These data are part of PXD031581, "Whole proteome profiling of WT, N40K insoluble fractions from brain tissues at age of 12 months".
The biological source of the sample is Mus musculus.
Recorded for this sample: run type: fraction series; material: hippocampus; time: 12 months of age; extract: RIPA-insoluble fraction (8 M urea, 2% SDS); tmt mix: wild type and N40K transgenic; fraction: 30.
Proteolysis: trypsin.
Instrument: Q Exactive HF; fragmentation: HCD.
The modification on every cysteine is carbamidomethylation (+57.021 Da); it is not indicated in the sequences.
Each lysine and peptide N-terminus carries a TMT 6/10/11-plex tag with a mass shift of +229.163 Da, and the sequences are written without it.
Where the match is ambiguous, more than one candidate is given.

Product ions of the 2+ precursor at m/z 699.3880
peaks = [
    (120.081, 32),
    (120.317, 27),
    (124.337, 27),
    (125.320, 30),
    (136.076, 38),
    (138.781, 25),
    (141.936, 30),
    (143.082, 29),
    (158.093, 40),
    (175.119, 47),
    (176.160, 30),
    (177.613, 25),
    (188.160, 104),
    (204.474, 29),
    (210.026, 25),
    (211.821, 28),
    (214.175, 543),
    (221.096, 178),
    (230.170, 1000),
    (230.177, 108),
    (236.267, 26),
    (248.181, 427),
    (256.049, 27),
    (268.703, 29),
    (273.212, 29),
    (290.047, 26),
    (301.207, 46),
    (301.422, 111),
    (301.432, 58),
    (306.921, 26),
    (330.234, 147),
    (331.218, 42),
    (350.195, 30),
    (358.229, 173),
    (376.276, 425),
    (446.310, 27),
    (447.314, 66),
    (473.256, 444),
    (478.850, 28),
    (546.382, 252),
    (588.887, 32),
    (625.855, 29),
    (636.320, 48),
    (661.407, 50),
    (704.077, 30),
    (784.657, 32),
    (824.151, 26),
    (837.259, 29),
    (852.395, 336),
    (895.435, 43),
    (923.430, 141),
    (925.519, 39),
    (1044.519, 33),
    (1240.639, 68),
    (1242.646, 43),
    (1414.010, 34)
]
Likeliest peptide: QDYTDAVK
Estimated probability: 99%
Formula: C56[13C]8H102N12[15N]2O20 | Matched intensity: 54% | From protein: FERM domain-containing protein 4B (Frmd4b, Q920B0) | Location: 536-543 | Order not shown by the fragments: none
Ion assignments: 230.170 -> intact tag | 473.256 -> b2 | 376.276 -> y1 | 852.395 -> b5 | 546.382 -> y3 | 358.229 -> b1 | 330.234 -> a1 | 923.430 -> b6 | 661.407 -> y4 | 636.320 -> b3 | 895.435 -> a6 | 925.519 -> y6 | 136.076 -> Y immonium